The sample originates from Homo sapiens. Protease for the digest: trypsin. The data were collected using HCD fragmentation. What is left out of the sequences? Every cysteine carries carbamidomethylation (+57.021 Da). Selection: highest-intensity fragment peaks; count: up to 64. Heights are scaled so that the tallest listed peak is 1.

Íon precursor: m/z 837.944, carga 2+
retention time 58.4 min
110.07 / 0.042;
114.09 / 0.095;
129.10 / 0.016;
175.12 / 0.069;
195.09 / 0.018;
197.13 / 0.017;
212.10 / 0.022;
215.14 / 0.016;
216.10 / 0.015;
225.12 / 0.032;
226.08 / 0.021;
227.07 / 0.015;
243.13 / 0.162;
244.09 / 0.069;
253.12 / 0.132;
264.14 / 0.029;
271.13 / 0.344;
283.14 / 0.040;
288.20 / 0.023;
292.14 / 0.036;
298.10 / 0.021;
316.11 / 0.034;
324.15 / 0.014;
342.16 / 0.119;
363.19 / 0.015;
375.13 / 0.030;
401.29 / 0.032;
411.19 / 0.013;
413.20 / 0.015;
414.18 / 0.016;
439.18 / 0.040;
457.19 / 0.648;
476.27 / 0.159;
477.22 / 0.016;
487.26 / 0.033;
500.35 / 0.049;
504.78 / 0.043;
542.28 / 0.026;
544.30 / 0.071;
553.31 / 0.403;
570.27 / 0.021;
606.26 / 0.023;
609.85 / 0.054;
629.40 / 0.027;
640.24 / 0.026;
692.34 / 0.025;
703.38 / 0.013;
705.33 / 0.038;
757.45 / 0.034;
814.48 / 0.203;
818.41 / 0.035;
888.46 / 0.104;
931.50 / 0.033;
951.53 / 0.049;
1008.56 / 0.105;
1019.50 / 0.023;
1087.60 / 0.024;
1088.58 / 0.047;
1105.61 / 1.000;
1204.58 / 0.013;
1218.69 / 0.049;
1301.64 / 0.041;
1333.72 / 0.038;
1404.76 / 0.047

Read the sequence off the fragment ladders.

Converting the precursor at m/z 837.944 (2+) to neutral mass gives 1673.873 Da.

Start at 19.018 (water plus a proton) and follow the y series from the C-terminus:
y1 175.12: +156.10 = R
y2 288.20: +113.08 = L/I
y3 401.29: +113.09 = L/I
y4 500.35: +99.06 = V
y5 629.40: +129.05 = E
y6 757.45: +128.05 = Q
y7 814.48: +57.03 = G
y8 951.53: +137.05 = H
y9 1008.56: +57.03 = G
y10 1105.61: +97.05 = P
y11 1218.69: +113.08 = L/I
y12 1333.72: +115.03 = D
y13 1404.76: +71.04 = A
Subtract the last y ion from the whole peptide (MH+): 270.12 = a gap (residues unknown)

In the b series, reading runs from the N-terminus and begins at a proton (1.007):
b? 271.13: +270.12 = a gap (residues unknown)
b? 342.16: +71.03 = A
b? 457.19: +115.03 = D
b? 570.27: +113.08 = L/I

Combined: [gap 270.12]ADLPGHGQEVLLR. These steps give only the mass of each gap. L = Leu or Ile.

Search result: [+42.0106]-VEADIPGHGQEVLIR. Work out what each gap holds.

270.12: [+42.0106]-VE, 270.122 by calculation
Whole peptide: calculated 1673.874 Da, measured 1673.873.

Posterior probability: 0.99
Fragment ions:
mz,ion
110.07,immonium H
114.09,a1
175.12,y1
195.09,int GH
243.13,a2
253.12,b2-H2O
271.13,b2
288.20,y2
292.14,int PGH
298.10,int EAD-H2O
316.11,int EAD
324.15,b3-H2O
342.16,b3
401.29,y3
439.18,b4-H2O
457.19,b4
476.27,y8++
477.22,int PGHGQ
500.35,y4
504.78,y9++
542.28,a5
544.30,y10-H2O++
553.31,y10++
570.27,b5
606.26,int PGHGQE
609.85,y11++
629.40,y5
757.45,y6
814.48,y7
951.53,y8
1008.56,y9
1087.60,y10-H2O
1088.58,y10-NH3
1105.61,y10
1218.69,y11
1333.72,y12
1404.76,y13